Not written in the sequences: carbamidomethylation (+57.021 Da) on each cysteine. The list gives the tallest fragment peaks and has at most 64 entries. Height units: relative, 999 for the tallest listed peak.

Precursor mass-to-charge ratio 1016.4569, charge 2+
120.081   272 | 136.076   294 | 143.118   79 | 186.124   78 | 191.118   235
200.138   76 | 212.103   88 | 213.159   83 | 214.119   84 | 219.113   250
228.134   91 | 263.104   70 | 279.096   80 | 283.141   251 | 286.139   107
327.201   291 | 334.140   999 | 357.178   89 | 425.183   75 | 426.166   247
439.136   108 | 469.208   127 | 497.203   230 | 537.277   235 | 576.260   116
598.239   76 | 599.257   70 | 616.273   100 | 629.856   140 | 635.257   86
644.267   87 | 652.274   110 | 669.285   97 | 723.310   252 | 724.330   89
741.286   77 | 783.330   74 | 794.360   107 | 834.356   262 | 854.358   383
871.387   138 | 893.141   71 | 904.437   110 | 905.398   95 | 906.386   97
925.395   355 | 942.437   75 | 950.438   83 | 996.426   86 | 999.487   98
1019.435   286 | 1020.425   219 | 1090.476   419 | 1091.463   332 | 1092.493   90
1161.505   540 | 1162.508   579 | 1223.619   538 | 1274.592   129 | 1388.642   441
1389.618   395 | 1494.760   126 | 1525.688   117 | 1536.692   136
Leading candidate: AFDYFNLAANAGNSHAMAF
Reliability: secure, 99%
PTMs: none
Formula: C92H126N24O27S
Monoisotopic mass: 2030.8945 Da
Precursor error: +2.3 ppm
Bond coverage: 11 of 18
Species: Homo sapiens
Neutral mass: 2030.899 Da
Order not fixed by the main ion series: A1-F2, G12-S14, H15-F19
Ions assigned:
ion	m/z
b3	334.140
y12 isotope	1162.508
y12	1161.505
y14	1388.642
y11	1090.476
imm. Y	136.076
y10	1019.435
imm. F	120.081
y8	834.356
b2	219.113
int. FDY	426.166
a2	191.118
b4	497.203
b7	871.387
y13	1274.592
a4	469.208
y5	576.260
a5	616.273
y9	905.398
int. NL	228.134
b5	644.267
int. DY	279.096
b6-NH3	741.286
int. NL-CO	200.138
b8	942.437
int. YFN	425.183
int. FD	263.104

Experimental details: Organism(s): Homo sapiens. Sample conditions: material: formalin-fixed paraffin-embedded tumor tissue; clinical group: diffuse large B-cell lymphoma; mixed: patient tumor and super-SILAC cell line standard; extract: tryptic peptides, strong anion exchange fractionation. Spectra were acquired by HCD fragmentation.